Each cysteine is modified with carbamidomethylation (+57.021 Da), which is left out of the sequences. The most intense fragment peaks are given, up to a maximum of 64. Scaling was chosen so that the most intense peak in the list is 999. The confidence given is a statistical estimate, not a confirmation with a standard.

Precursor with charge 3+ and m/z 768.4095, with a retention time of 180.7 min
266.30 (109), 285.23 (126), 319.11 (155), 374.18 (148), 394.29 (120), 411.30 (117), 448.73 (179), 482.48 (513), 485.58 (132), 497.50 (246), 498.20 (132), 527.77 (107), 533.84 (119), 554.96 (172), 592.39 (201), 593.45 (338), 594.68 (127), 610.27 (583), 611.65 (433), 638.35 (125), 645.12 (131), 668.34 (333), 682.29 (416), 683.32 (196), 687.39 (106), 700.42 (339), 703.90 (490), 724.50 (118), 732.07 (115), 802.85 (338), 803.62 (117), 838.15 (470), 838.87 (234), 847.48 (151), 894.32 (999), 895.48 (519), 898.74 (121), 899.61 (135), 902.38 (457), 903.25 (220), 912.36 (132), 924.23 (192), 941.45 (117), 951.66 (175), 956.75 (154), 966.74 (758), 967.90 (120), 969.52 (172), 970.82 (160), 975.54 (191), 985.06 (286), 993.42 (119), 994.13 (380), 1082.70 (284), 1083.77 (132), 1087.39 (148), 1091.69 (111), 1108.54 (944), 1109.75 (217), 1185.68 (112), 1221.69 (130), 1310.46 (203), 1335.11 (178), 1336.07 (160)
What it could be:
1. (+42.01)-SELEKAVVALIDVFHQYSGR (prob. 0.99)
Explained intensity: 59%
Backbone bonds with an ion: 13 of 19
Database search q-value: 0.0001
Protein's organism: Bos taurus
Peaks accounted for:
266.30 109 ?
285.23 126 ?
319.11 155 y3
374.18 148 y6^2
394.29 120 ?
411.30 117 ?
448.73 179 ?
482.48 513 y4
485.58 132 b9^2
497.50 246 y8^2
498.20 132 ?
527.77 107 ?
533.84 119 ?
554.96 172 y9^2
592.39 201 y5-18
593.45 338 ?
594.68 127 ?
610.27 583 y5
611.65 433 y10^2
638.35 125 ?
645.12 131 ?
668.34 333 y11^2
682.29 416 b6-18 or y18^3
683.32 196 ?
687.39 106 ?
700.42 339 b6
703.90 490 ?
724.50 118 ?
732.07 115 ?
802.85 338 y14^2
803.62 117 ?
838.15 470 y15^2
838.87 234 ?
847.48 151 b15^2
894.32 999 y7
895.48 519 y7 13C
898.74 121 ?
899.61 135 ?
902.38 457 y16^2
903.25 220 ?
912.36 132 ?
924.23 192 ?
941.45 117 ?
951.66 175 ?
956.75 154 ?
966.74 758 y17^2
967.90 120 ?
969.52 172 b9
970.82 160 ?
975.54 191 y8-18
985.06 286 ?
993.42 119 y8
994.13 380 ?
1082.70 284 b10
1083.77 132 b10 13C
1087.39 148 ?
1091.69 111 ?
1108.54 944 y9
1109.75 217 ?
1185.68 112 ?
1221.69 130 y10
1310.46 203 ?
1335.11 178 ?
1336.07 160 ?

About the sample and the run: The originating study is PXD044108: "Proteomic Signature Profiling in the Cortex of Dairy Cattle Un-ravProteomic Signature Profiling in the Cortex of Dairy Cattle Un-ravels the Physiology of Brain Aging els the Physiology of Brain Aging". Derived from Bos taurus. The sample: material: brain cortex; health: healthy; treatment: adult (7-12 years). The digestion used trypsin. Fragmentation was carried out by CID, with LTQ Orbitrap as the instrument. Expect fragment mass errors of up to 0.5 m/z.